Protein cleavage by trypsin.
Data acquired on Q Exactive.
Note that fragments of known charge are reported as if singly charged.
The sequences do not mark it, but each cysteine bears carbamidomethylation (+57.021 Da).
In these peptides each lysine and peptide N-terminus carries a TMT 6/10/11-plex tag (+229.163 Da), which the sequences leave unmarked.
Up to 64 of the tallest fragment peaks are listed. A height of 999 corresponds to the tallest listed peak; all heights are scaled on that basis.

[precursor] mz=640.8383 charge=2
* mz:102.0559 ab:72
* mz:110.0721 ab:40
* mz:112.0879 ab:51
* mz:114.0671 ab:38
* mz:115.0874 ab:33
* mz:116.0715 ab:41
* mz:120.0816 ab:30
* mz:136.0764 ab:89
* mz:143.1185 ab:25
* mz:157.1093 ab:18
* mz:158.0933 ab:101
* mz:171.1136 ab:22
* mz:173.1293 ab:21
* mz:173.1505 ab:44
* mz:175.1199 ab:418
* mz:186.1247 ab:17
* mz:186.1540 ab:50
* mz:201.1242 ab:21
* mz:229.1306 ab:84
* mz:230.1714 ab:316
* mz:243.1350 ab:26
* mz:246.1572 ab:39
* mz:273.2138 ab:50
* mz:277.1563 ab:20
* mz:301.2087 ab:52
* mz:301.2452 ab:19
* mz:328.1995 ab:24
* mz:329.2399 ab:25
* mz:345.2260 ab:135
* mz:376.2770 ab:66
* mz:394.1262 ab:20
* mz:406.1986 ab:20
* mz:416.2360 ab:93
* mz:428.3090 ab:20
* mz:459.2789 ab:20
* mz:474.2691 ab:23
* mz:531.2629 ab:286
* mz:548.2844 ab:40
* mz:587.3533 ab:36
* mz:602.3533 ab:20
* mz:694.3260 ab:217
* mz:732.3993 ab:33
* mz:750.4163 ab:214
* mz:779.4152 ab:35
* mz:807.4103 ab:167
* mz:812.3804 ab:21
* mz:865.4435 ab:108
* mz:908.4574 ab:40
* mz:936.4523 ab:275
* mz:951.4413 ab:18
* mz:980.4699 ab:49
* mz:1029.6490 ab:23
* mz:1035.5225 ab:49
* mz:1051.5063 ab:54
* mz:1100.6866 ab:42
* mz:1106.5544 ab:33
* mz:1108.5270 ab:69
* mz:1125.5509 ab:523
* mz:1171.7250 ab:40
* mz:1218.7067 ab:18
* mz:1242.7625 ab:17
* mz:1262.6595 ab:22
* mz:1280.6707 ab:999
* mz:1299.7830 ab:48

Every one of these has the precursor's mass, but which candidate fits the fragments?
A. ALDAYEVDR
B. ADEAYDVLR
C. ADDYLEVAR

ADDYLEVAR, choice C.

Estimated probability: 99%
What each peak is: 102.06 is E immonium | 112.09 is R-17 immonium | 136.08 is Y immonium | 143.12 is internal VA-28 | 157.11 is y1-18 | 158.09 is y1-17 | 171.11 is internal VA | 175.12 is y1 | 229.13 is y2-17 | 230.17 is whole tag | 243.14 is internal LE | 246.16 is y2 | 273.21 is a1 | 277.16 is internal YL | 301.21 is b1 | 328.20 is y3-17 | 345.23 is y3 | 394.13 is internal DDY | 406.20 is internal YLE | 416.24 is b2 | 474.27 is y4 | 531.26 is b3 | 587.35 is y5 | 694.33 is b4 | 732.40 is y6-18 | 750.42 is y6 | 779.42 is a5 | 807.41 is b5 | 865.44 is y7 | 908.46 is a6 | 936.45 is b6 | 980.47 is y8 | 1035.52 is b7 | 1106.55 is b8 | 1280.67 is precursor